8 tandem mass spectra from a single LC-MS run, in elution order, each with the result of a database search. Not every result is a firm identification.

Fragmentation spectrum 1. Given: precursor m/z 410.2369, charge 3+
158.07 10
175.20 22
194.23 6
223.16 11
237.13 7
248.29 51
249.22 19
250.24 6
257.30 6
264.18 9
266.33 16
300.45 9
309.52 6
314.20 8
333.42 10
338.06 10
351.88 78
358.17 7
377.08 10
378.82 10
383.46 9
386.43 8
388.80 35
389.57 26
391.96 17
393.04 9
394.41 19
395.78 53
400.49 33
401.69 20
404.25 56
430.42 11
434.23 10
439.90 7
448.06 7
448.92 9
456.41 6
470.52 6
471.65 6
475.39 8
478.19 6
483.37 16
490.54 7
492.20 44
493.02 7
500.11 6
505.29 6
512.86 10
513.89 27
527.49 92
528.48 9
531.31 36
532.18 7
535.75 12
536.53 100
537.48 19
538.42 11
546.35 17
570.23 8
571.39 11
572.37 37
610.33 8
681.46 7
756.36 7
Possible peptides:
#1 [+229.1629]-RSPGAPTSAR, 95%
Mods: a TMT 6/10/11-plex tag on the N-terminus | Protein match: MJ1316 RNA cyclic group end recognition domain-containing protein (PAPYR_4145, A0ABQ8UPW9) | Protein's organism: Paratrimastix pyriformis
Peak identities: 404.25 precursor-18^3, 492.20 b8^2, 531.31 y5, 175.20 y1, 483.37 b8-18^2, 266.33 y5^2, 434.23 y4, 378.82 y8^2, 448.92 b7^2, 570.23 b3, 610.33 b4-17, 386.43 b1, 314.20 b4^2, 237.13 b2^2, 756.36 y8, 532.18 y5+i

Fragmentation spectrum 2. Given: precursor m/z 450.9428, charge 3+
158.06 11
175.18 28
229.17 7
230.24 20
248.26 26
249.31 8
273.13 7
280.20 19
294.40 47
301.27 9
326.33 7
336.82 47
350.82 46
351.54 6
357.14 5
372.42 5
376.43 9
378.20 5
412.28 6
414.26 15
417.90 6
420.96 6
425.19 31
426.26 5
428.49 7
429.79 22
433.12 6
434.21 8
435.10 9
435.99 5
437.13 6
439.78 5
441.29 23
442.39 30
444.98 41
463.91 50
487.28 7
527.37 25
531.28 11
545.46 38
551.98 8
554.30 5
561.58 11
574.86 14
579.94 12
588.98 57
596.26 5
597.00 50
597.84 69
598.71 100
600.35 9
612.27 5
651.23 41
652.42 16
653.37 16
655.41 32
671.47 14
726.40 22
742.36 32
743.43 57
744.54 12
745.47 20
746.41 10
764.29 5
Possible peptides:
#1 [+229.1629]-K[+229.1629]IPEYSR, 90%
Mods: a TMT 6/10/11-plex tag on the N-terminus and a TMT 6/10/11-plex tag on K1 | Protein match: Lupus brain antigen (PAPYR_366, A0ABQ8UXD1) | Protein's organism: Paratrimastix pyriformis
Peak identities: 588.98 b6^2, 463.91 b4^2, 294.40 b1^2, 350.82 b2^2, 651.23 y5, 444.98 precursor-18^3, 545.46 b5^2, 425.19 y3, 175.18 y1, 652.42 y5+i, 579.94 b6-18^2, 158.06 y1-17, 326.33 y5^2, 764.29 y6, 554.30 y4, 426.26 y3+i

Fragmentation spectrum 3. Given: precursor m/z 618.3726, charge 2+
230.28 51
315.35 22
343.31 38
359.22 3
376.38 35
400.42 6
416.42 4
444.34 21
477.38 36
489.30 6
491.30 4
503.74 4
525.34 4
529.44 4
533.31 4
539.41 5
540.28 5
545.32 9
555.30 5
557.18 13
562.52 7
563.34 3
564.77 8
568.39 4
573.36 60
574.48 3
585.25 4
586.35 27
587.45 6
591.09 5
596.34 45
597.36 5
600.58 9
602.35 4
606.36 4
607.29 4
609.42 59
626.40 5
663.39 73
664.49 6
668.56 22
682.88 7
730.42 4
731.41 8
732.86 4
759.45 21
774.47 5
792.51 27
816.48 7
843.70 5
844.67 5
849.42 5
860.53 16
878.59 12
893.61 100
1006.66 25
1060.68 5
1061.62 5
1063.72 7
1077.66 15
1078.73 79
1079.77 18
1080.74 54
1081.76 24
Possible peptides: no reliable match

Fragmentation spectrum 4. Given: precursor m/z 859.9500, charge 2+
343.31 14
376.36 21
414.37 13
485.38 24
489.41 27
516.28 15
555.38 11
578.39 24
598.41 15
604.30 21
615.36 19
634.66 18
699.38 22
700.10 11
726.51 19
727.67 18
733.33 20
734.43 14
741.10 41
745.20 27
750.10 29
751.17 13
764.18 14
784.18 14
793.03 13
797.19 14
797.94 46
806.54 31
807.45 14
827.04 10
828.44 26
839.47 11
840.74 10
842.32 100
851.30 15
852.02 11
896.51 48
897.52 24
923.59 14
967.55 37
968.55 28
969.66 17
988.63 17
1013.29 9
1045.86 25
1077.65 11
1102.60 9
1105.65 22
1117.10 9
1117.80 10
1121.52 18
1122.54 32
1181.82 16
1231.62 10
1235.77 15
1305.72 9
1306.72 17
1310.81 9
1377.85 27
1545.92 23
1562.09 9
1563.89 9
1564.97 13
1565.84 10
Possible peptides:
#1 [+229.1629]-LAALGALETEC[+57.0215]ADR, 80%
Peak identities: 485.38 b3, 733.33 y6-18, 726.51 b6, 1121.52 y10, 598.41 b4, 851.30 precursor-18^2, 343.31 b1, 414.37 b2, 839.47 b7, 1305.72 y12

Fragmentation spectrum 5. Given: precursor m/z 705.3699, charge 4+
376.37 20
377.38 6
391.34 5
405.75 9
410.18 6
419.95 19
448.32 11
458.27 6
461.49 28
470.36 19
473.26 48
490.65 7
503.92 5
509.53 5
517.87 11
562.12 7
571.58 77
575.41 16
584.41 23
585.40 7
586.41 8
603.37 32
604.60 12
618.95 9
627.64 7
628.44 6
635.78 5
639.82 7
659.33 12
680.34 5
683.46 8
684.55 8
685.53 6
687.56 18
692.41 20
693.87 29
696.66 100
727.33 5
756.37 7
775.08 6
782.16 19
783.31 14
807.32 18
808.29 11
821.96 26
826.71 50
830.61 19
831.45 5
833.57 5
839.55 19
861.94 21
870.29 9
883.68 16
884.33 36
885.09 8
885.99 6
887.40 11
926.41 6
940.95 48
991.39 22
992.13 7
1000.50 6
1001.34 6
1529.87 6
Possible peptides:
#1 [+229.1629]-VEQDHTLDSFFEIPAVRPFWR, 95%
Mods: a TMT 6/10/11-plex tag on the N-terminus | Protein match: E3 ubiquitin-protein ligase (PAPYR_3188, A0ABQ8UN07) | Protein's organism: Paratrimastix pyriformis
Peak identities: 571.58 y9^2, 826.71 y13^2, 473.26 y11^3, 940.95 y15^2, 884.33 y14^2, 584.41 b8^2, 991.39 y16^2, 692.41 b10-18^2, 839.55 b12^2, 830.61 b12-18^2, 419.95 b5^2, 470.36 b6^2, 887.40 b13-17^2 or b13-18^2, 683.46 b4-18, 586.41 b3, 458.27 b2, 775.08 b11^2, 635.78 y10^2

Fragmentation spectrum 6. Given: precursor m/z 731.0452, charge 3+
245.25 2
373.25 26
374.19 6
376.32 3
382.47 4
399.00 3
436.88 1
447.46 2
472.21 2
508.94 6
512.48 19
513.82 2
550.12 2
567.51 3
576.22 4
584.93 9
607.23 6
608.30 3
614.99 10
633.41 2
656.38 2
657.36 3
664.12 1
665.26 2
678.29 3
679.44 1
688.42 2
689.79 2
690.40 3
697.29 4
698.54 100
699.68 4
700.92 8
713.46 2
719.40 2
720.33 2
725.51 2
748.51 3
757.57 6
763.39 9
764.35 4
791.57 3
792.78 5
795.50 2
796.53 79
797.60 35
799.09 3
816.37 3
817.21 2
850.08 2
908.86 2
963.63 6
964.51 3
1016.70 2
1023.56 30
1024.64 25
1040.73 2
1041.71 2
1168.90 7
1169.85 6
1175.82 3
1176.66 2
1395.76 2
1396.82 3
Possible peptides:
#1 [+229.1629]-ELLAC[+57.0215]FPDPGALAGGFGNR, 90%
Mods: a TMT 6/10/11-plex tag on the N-terminus and carbamidomethylation on C5 | Protein match: Lipin family protein (PAPYR_9585, A0ABQ8U9K4) | Protein's organism: Paratrimastix pyriformis
Peak identities: 614.99 y13^2, 700.92 b11^2, 508.94 y11^2, 963.63 b6, 757.57 b12^2, 607.23 y6, 792.78 b13^2, 678.29 y7, 964.51 b6+i, 791.57 y8, 748.51 b12-18^2, 608.30 y6+i, 816.37 b5, 550.12 y5, 665.26 b10^2, 679.44 y7+i

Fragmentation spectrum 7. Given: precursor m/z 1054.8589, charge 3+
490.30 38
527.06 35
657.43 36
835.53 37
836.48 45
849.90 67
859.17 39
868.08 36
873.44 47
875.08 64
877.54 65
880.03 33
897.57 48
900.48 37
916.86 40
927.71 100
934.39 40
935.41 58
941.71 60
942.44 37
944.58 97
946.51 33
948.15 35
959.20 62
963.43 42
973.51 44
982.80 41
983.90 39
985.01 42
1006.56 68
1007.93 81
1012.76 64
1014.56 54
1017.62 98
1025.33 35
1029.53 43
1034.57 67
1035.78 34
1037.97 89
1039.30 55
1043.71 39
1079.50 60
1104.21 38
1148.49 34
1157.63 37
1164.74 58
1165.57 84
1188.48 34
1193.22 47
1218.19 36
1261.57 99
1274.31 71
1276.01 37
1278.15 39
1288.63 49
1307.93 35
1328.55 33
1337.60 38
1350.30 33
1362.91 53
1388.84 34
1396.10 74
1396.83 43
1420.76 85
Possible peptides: unassigned

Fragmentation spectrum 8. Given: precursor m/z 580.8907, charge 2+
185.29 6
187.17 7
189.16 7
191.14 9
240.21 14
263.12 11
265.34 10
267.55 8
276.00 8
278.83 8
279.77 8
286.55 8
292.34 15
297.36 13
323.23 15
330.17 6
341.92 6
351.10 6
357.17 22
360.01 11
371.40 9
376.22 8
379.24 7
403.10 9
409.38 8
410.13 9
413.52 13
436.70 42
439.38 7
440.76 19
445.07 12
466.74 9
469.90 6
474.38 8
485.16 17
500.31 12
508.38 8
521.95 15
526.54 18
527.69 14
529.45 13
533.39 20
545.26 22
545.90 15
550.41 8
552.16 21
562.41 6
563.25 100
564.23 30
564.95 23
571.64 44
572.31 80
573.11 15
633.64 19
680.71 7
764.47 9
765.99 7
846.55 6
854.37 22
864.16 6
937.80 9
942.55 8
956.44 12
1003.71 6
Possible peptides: unidentified

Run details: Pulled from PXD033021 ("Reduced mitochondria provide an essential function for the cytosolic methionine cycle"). Sampled organism(s): Paratrimastix pyriformis. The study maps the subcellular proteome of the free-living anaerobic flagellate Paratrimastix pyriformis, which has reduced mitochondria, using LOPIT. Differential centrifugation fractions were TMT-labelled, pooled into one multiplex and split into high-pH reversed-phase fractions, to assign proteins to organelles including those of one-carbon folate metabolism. Sample details: material: cells; tmt channels: differential centrifugation subcellular fractions (LOPIT). Proteolysis was carried out with trypsin. The instrument in this experiment was Orbitrap Fusion; ions were fragmented by CID. MS2 resolution: low (0.5 m/z tolerance).